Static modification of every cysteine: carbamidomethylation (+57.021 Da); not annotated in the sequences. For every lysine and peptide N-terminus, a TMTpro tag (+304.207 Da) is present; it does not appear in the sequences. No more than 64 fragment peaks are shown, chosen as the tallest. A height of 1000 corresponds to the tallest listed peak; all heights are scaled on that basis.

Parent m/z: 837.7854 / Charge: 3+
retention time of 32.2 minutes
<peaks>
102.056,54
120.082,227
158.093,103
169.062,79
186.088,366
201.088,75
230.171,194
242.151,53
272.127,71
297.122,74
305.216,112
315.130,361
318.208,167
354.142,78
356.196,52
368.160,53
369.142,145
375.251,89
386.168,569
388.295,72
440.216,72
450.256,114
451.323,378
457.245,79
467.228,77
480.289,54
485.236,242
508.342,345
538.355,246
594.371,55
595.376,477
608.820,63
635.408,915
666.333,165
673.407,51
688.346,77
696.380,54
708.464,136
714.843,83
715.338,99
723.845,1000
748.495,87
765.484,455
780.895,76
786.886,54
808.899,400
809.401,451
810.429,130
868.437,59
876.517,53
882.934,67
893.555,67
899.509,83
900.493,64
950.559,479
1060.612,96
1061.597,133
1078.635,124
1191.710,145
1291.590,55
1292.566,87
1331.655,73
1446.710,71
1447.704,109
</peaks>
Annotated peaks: 451.323 -> y1 +K, 538.355 -> y2 +S, 635.408 -> y3 +P, 318.208 -> y3^2, 748.495 -> y4 +I, 899.509 -> b5, 450.256 -> b5^2, 608.820 -> b8^2 +SET, 1331.655 -> b9 +D, 666.333 -> b9^2, 723.845 -> b10^2 +D, 808.899 -> b12^2 +IG, 714.843 -> b10-H2O^2, 715.338 -> b10-NH3^2, 102.056 -> immonium E, 120.082 -> immonium F, 305.216 -> cleaved tag, 809.401 -> b12^2 13C
Assignment: RVHSDSETDDIGFIPSK
Confidence: confident
Next best: nothing close
Modified residues: only the fixed ones
Calculated monoisotopic mass: 2510.3262 Da
Cleavages seen: 9 of 16
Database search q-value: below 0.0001
From protein: Disks large homolog 4 (Dlg4, Q62108)
Residues: 475-491
Taxon: Mus musculus
Measured neutral mass: 2510.334 Da

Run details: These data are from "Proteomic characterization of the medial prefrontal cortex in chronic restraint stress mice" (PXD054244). The sample derives from Mus musculus. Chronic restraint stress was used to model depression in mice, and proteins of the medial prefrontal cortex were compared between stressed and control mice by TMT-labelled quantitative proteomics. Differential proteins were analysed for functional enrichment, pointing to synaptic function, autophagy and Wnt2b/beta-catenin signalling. Experimental condition: material: medial prefrontal cortex. Enzyme: trypsin. The peptides were measured on Orbitrap Fusion Lumos.